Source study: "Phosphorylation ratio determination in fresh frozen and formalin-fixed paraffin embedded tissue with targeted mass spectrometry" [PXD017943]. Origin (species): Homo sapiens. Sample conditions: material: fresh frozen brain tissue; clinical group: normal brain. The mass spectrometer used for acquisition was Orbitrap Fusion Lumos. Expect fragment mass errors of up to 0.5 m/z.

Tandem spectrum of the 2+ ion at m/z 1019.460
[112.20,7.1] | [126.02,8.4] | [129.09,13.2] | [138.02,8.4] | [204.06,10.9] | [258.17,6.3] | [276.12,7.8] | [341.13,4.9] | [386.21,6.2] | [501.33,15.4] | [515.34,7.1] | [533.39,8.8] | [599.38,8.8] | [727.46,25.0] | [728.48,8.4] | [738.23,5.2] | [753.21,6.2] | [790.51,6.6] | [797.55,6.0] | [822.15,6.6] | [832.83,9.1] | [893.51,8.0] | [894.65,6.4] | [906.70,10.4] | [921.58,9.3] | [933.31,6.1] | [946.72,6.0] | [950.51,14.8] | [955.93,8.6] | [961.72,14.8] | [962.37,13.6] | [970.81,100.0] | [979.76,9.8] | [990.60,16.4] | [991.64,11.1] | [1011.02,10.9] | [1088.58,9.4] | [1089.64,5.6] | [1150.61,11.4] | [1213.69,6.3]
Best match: KFQEQEC[+57.0215]PPS[+79.9663]PEPTRK
Estimated probability: 99%
Modified residues: carbamidomethylation on C7 and phosphorylation on S10; Matched intensity: 63%; Bonds covered: 6 of 15; Order not fixed by the main ion series: K1-F2, Q3-E4, Q5-E6, P8-S10, P11-E12, P13-K16
Fragment matches: y1-H2O at 129.09 | b2-H2O at 258.17 | b2 at 276.12 | b3-H2O at 386.21 | y4 at 501.33 | b4-H2O at 515.34 | b4 at 533.39 | y6 at 727.46 | y6 M+1 at 728.48 | b6 at 790.51 | y8-H3PO4 at 893.51 | y15-H3PO4^2 at 906.70 | b7-NH3 at 933.31 | b7 at 950.51 | prec-H3PO4^2 at 970.81 | y9-H3PO4 at 990.60 | y9 at 1088.58 | y9 M+1 at 1089.64 | y10-H3PO4 at 1150.61 | b10-H3PO4 at 1213.69